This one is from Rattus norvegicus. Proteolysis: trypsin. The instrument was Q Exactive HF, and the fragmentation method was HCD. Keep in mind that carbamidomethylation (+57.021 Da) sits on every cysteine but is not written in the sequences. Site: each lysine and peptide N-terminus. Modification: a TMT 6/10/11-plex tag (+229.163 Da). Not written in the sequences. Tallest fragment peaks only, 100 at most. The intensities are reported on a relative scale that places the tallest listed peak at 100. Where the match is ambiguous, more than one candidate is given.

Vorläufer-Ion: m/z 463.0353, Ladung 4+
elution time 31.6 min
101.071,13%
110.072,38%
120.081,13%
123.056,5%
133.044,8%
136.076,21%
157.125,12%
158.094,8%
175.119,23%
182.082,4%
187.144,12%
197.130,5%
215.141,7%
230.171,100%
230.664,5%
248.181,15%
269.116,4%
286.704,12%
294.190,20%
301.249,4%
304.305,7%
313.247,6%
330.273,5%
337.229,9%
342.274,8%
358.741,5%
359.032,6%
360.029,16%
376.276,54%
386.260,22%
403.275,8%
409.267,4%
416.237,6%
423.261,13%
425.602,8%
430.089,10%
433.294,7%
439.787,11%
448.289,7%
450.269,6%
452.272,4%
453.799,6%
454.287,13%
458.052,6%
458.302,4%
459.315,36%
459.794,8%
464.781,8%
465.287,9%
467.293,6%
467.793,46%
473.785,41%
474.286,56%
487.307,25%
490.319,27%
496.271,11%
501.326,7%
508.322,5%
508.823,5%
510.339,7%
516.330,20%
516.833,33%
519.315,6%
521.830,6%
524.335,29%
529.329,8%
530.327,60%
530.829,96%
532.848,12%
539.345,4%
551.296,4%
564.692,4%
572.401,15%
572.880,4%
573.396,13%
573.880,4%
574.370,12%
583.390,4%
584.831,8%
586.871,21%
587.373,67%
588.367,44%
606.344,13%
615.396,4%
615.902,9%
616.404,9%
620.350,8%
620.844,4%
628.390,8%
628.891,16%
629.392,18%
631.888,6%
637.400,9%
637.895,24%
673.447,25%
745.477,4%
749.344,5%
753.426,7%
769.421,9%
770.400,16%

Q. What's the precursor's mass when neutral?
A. The value is 1848.112 Da, the product of (m/z − 1.00728) and 4.

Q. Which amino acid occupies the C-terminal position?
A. Residue: lysine (K).

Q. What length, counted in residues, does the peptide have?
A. Its length is 10 residues.

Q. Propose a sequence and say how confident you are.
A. KFAELQSPNK
Assignment confidence: 0.99
Lower-ranked matches: none

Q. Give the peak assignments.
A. 101.071 immonium Q | 120.081 immonium F | 230.171 tag ion | 294.190 y3++ | 376.276 y1+ | 403.275 b3++ | 467.793 b4++ | 490.319 y2+ | 524.335 b5++ | 587.373 y3+ | 588.367 b6++ | 631.888 b7++

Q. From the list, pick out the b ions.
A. b3, b4, b5, b6 and b7.